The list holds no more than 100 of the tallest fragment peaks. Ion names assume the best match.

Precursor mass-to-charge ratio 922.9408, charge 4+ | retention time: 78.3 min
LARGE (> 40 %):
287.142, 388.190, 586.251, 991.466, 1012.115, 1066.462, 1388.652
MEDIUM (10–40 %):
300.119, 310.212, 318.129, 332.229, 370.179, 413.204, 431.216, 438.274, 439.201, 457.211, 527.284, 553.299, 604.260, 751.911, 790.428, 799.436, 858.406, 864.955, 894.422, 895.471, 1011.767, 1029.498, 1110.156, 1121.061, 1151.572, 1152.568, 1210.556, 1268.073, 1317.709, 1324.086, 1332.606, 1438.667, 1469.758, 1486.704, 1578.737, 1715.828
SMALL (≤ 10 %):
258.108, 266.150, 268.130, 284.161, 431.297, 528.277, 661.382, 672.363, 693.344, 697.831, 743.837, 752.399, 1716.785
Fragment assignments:
y28+++: 991.466
b3: 388.190
b2: 287.142
b5-H2O: 586.251
y26++: 1388.652
y24++: 1268.073
b4-H2O: 457.211
internal-LPV: 310.212
y23++: 1210.556
internal-TSE-H2O: 300.119
y28++: 1486.704
b3-H2O: 370.179
y15: 1578.737
internal-TSE: 318.129
internal-PVLQD: 553.299
internal-ITSE: 431.216
y3: 332.229
b5: 604.260
y7: 790.428
y16++: 858.406
b8-H2O: 895.471
y16: 1715.828
y4: 431.297
y6: 661.382
Top hit: [Acetyl]-MITSELPVLQDSTNETTAHSDAGSELEETEVKGK
Estimated confidence: highly likely, 90%
Elemental formula: C153H250N40O63S | Calculated monoisotopic mass: 3687.7309 Da | Share of listed intensity explained: 53% | Bonds covered: 13 of 33 | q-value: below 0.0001 | Observed mass: 3687.734 Da

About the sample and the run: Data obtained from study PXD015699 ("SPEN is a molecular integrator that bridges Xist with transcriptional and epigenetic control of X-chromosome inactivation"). Species: Mus musculus. Nuclear extracts from 50 million cells, sonication and Benzonase digestion, overnight GFP-trap magnetic agarose immunoprecipitation, five washes. Sample conditions: material: nuclear extract; extract: GFP-trap immunoprecipitate. Cleaved with trypsin. The mass spectrometer used was Q Exactive HF-X, with HCD as the fragmentation method.